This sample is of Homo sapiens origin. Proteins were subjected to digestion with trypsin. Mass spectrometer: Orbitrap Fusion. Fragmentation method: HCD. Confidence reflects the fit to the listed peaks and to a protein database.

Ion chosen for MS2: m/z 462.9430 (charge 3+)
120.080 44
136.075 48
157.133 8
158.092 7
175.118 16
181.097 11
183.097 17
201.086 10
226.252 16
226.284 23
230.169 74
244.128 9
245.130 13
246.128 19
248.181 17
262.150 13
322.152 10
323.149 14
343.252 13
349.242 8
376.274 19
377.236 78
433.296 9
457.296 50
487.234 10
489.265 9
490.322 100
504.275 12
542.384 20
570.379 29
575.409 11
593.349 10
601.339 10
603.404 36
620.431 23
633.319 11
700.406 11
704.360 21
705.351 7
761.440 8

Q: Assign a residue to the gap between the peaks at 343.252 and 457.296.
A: A gap of 114.044 fits asparagine (N), residue mass 114.043.

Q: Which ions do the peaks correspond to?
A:
| m/z | ion |
|---|---|
| 175.118 | y1 |
| 262.150 | y2 |
| 504.275 | y4 |
| 633.319 | y5 |
| 704.360 | y6 |
| 343.252 | b1 |
| 457.296 | b2 |
| 570.379 | b3 |
| 158.092 | y1-NH3 |
| 244.128 | y4-NH3++ |
| 542.384 | a3 |
| 230.169 | tag ion |

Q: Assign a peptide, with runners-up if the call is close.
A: (+229.16)-LNLIAELESR - very high